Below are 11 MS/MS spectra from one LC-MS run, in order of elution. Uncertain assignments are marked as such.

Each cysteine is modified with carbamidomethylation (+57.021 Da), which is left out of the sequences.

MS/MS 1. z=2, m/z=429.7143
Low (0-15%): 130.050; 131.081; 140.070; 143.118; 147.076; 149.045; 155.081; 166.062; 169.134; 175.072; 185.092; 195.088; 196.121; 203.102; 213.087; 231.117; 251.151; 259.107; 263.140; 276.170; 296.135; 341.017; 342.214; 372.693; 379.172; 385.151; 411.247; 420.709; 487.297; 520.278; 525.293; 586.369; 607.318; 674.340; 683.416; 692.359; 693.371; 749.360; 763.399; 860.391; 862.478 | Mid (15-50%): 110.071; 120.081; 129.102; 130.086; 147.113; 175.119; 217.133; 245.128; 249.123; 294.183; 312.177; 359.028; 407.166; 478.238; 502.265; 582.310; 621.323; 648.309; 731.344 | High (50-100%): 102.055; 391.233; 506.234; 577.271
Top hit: EFGNVHR (85%)
Theoretical neutral mass: 857.4144 Da; Error: -0.4 ppm; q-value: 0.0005
Peak identities: 102.055 -> a1, 110.071 -> imm. H, 120.081 -> imm. F, 175.119 -> y1, 249.123 -> a2, 259.107 -> b2-H2O, 312.177 -> y2, 411.247 -> y3, 420.709 -> precursor-H2O²⁺, 525.293 -> y4, 582.310 -> y5

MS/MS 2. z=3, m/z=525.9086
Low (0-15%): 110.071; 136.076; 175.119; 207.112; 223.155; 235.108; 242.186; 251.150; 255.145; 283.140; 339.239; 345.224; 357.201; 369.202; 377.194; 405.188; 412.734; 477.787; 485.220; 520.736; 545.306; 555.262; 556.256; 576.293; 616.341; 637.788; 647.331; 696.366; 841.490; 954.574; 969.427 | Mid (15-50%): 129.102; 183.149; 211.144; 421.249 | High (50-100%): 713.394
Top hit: GGSVYAAGGGGWADHGR picked at isotope +1 (90%)
Theoretical neutral mass: 1573.7022 Da; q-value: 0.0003
Peak identities: 110.071 -> imm. H, 136.076 -> imm. Y, 175.119 -> y1, 283.140 -> b4-H2O, 369.202 -> y3, 485.220 -> y10²⁺, 520.736 -> y11²⁺, 555.262 -> y5, 556.256 -> y12²⁺, 637.788 -> y13²⁺, 969.427 -> y10

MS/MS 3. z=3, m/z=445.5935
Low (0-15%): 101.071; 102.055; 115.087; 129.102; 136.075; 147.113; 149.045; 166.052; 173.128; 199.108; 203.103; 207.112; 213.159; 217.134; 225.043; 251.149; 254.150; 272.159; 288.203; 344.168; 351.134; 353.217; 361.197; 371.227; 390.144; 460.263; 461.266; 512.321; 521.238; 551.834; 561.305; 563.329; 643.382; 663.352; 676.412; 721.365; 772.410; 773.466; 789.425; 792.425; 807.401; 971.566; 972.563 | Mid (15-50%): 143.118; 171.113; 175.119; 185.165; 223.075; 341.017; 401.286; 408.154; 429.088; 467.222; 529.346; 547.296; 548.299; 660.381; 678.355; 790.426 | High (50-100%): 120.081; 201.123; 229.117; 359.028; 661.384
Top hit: FSKPTPFQLIR picked at isotope +1 (99%)
Theoretical neutral mass: 1332.7554 Da; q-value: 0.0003
Peak identities: 101.071 -> imm. Q, 120.081 -> imm. F, 175.119 -> y1, 207.112 -> a2, 288.203 -> y2, 401.286 -> y3, 512.321 -> y4-NH3, 529.346 -> y4, 561.305 -> b5, 676.412 -> y5, 773.466 -> y6, 971.566 -> y8, 972.563 -> y8+i

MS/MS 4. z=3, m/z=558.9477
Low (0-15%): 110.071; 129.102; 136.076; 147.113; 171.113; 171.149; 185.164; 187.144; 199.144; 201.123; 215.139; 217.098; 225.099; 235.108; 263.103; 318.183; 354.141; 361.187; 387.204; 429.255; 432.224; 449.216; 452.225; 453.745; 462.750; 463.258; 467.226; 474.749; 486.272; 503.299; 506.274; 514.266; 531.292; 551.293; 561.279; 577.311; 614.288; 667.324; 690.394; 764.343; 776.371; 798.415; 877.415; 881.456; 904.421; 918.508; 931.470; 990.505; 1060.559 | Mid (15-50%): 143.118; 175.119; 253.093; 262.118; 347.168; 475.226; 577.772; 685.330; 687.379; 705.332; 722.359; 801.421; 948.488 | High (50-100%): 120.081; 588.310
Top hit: DHTIFALTAGN(-17.03)VNYR (70%)
Peak identities: 110.071 -> imm. H, 120.081 -> imm. F, 136.076 -> imm. Y, 175.119 -> y1, 225.099 -> a2, 253.093 -> b2, 354.141 -> b3, 449.216 -> b4-H2O, 452.225 -> y3, 467.226 -> b4, 514.266 -> b10²⁺, 551.293 -> y4, 614.288 -> b5, 667.324 -> b6-H2O, 685.330 -> b6, 705.332 -> y6, 776.371 -> y7, 798.415 -> b7, 877.415 -> y8, 881.456 -> b8-H2O, 990.505 -> y9

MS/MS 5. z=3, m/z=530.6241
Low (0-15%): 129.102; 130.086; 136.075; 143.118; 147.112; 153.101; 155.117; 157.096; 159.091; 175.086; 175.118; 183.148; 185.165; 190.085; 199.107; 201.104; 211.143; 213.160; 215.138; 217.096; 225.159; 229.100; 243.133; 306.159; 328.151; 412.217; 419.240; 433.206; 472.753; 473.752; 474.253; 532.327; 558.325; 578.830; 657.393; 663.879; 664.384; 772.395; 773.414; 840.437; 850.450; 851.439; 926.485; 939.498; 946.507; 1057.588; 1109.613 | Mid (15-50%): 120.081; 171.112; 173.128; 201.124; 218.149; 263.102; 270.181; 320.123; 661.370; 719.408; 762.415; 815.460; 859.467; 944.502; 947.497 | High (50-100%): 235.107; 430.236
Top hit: DFGLVLEGTVKPDAK picked at isotope +1 (99%)
Theoretical neutral mass: 1587.8508 Da; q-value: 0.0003
Peak identities: 120.081 -> imm. F, 129.102 -> y1-H2O, 130.086 -> y1-NH3, 143.118 -> internal-GL-CO, 147.112 -> y1, 171.112 -> internal-GL, 185.165 -> internal-LV-CO, 201.124 -> y2-NH3, 213.160 -> internal-LV, 215.138 -> internal-LE-CO, 218.149 -> y2, 235.107 -> a2, 243.133 -> internal-LE, 263.102 -> b2, 270.181 -> internal-GLV, 320.123 -> b3, 412.217 -> y4-H2O, 433.206 -> b4, 472.753 -> y9²⁺, 558.325 -> y5, 578.830 -> y11²⁺, 657.393 -> y6, 663.879 -> y13²⁺, 664.384 -> y13²⁺+i, 815.460 -> y8, 926.485 -> y9-H2O, 944.502 -> y9, 1057.588 -> y10

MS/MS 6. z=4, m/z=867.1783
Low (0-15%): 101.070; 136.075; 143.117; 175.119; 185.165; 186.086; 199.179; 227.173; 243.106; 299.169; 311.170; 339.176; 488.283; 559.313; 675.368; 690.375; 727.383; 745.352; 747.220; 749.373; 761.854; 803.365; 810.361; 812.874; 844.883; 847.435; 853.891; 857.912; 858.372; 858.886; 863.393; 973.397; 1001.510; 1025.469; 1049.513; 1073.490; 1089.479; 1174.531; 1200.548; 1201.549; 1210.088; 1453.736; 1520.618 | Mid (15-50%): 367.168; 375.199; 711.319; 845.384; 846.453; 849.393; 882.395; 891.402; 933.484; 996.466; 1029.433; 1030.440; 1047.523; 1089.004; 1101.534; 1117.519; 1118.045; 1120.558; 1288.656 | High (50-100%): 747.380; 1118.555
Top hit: TAGHPEYGHATGIETTTGPLGQGIANSVGMAIAER picked at isotope +1 (90%)
Theoretical neutral mass: 3463.6790 Da; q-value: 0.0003
Peak identities: 101.070 -> imm. Q, 136.075 -> imm. Y, 175.119 -> y1, 186.086 -> internal-GQ, 243.106 -> internal-GQG, 299.169 -> internal-LGQ, 339.176 -> a4, 367.168 -> b4, 375.199 -> y3, 488.283 -> y4, 559.313 -> y5, 711.319 -> b14²⁺, 745.352 -> b23³⁺, 747.380 -> y7, 761.854 -> b15²⁺, 803.365 -> b16-H2O²⁺, 846.453 -> y8, 853.891 -> b17-H2O²⁺, 882.395 -> b18-H2O²⁺, 891.402 -> b18²⁺, 933.484 -> y9, 996.466 -> b20²⁺, 1047.523 -> y10, 1089.004 -> b22²⁺, 1101.534 -> y11-NH3, 1117.519 -> b23²⁺, 1118.555 -> y11, 1288.656 -> y13

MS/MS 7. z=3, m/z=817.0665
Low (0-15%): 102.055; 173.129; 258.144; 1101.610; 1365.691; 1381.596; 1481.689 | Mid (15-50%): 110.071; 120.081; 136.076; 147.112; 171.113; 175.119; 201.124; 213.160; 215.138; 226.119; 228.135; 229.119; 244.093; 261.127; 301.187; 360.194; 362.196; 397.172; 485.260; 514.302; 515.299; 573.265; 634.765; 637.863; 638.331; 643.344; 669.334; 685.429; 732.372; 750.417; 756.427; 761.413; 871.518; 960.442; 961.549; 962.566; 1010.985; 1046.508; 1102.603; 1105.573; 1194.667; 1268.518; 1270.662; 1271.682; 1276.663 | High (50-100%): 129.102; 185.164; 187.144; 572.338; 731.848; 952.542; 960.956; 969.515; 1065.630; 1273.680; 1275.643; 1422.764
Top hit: N(+0.98)GGWHEELTENLVPSHSLFPGK (50%) or NGGWHEELTEN(+0.98)LVPSHSLFPGK (5%)
Peak identities (top candidate): 102.055 -> imm. E, 110.071 -> imm. H, 120.081 -> imm. F, 129.102 -> y1-H2O, 147.112 -> y1, 301.187 -> y3, 485.260 -> y9²⁺, 634.765 -> b11²⁺, 969.515 -> y9, 1268.518 -> b11, 1381.596 -> b12

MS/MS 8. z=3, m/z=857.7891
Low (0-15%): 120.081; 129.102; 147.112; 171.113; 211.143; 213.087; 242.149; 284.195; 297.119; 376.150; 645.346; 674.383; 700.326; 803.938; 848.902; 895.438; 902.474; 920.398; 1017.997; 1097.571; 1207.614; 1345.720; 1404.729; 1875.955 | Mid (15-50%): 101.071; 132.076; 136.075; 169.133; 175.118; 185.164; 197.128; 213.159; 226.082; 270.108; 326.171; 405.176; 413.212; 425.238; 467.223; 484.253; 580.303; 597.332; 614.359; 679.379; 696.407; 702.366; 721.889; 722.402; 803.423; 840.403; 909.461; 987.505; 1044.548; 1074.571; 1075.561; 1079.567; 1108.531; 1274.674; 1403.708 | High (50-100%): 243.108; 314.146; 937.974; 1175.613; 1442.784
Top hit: NQAVALVGPDYPAVTTAVEELKER picked at isotope +1 (99%)
Theoretical neutral mass: 2569.3388 Da; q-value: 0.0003
Peak identities: 101.071 -> imm. Q, 136.075 -> imm. Y, 171.113 -> internal-AV, 175.118 -> y1, 185.164 -> internal-LV-CO, 213.087 -> internal-PD, 213.159 -> internal-LV, 226.082 -> b2-NH3, 242.149 -> internal-AVA, 243.108 -> b2, 270.108 -> internal-GPD, 284.195 -> internal-VAL, 297.119 -> b3-NH3, 314.146 -> b3, 376.150 -> internal-PDY, 413.212 -> b4, 467.223 -> b5-NH3, 484.253 -> b5, 580.303 -> b6-NH3, 597.332 -> b6, 674.383 -> y5, 679.379 -> b7-NH3, 696.407 -> b7, 721.889 -> y13²⁺, 803.423 -> y6, 902.474 -> y7, 909.461 -> y16²⁺, 937.974 -> y17²⁺, 987.505 -> y18²⁺, 1074.571 -> y9, 1079.567 -> y20²⁺, 1175.613 -> y10, 1207.614 -> b12-H2O, 1274.674 -> y11, 1345.720 -> y12, 1442.784 -> y13

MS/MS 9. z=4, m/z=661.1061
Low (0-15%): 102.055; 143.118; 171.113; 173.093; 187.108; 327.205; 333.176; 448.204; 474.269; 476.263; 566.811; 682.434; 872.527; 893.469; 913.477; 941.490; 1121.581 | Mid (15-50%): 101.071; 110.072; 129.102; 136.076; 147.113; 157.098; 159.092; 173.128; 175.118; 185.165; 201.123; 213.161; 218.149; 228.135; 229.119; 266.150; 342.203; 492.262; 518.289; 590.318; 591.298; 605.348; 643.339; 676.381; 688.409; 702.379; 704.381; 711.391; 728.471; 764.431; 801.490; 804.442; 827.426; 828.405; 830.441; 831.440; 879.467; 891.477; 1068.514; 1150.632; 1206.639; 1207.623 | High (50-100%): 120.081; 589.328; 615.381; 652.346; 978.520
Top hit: VTSGGAHGVLVTAVSPPAFSQALSMVR picked at isotope +2 (90%)
Theoretical neutral mass: 2638.3901 Da; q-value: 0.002
Peak identities: 101.071 -> imm. Q, 110.072 -> imm. H, 120.081 -> imm. F, 173.128 -> a2, 175.118 -> y1, 201.123 -> b2, 266.150 -> internal-PPA, 492.262 -> y4, 566.811 -> b13-H2O²⁺, 605.348 -> y5, 643.339 -> y12-H2O²⁺, 652.346 -> y12²⁺, 676.381 -> y6, 804.442 -> y7, 831.440 -> y16²⁺, 879.467 -> b10, 891.477 -> y8, 978.520 -> b11, 1150.632 -> b13, 1206.639 -> y11

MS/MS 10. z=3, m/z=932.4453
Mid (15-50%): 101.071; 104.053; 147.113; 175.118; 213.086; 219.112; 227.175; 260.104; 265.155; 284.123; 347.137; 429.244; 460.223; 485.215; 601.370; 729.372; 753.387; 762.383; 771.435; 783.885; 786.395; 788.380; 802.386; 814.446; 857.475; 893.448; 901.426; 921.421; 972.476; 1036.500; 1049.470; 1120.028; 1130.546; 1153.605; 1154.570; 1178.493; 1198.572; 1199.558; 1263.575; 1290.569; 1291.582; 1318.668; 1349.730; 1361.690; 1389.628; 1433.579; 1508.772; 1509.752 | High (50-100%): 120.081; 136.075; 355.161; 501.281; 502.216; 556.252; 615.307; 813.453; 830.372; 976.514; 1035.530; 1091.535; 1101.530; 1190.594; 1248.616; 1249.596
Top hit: ACGPVAPPDGLYFMQVDYPDVIVDR picked at isotope +1 (90%)
Theoretical neutral mass: 2793.3142 Da; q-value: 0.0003
Peak identities: 101.071 -> imm. Q, 104.053 -> imm. M, 120.081 -> imm. F, 136.075 -> imm. Y, 175.118 -> y1, 485.215 -> b5, 556.252 -> b6, 601.370 -> y5, 813.453 -> y7, 976.514 -> y8, 1091.535 -> y9, 1120.028 -> y19²⁺, 1190.594 -> y10, 1198.572 -> b12, 1318.668 -> y11

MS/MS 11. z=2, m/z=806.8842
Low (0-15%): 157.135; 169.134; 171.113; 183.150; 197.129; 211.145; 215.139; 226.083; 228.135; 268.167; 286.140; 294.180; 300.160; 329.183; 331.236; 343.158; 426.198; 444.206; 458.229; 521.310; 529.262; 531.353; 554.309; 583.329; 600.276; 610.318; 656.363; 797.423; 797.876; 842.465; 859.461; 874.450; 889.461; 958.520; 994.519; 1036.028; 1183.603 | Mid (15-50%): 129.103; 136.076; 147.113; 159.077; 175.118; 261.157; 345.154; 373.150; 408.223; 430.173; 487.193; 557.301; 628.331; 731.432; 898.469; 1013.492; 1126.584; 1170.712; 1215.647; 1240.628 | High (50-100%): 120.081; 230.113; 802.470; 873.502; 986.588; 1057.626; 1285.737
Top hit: AN(-17.03)GFGGLDTEFIFNK (70%)
Peak identities: 120.081 -> imm. F, 129.103 -> y1-H2O, 147.113 -> y1, 226.083 -> b3, 228.135 -> internal-GGL, 261.157 -> y2, 286.140 -> internal-GLD, 345.154 -> a4, 373.150 -> b4, 408.223 -> y3, 430.173 -> b5, 487.193 -> b6, 521.310 -> y4, 600.276 -> b7, 797.423 -> y6, 797.876 -> precursor-H2O²⁺, 898.469 -> y7, 1013.492 -> y8, 1126.584 -> y9, 1183.603 -> y10, 1240.628 -> y11

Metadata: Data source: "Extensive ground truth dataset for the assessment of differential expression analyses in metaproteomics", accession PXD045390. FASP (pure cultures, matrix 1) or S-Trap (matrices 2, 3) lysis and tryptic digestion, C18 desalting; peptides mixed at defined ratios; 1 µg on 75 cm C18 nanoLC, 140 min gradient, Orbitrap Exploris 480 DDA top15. Digested with trypsin. Tandem mass spectra were obtained on Orbitrap Exploris 480 by means of HCD fragmentation.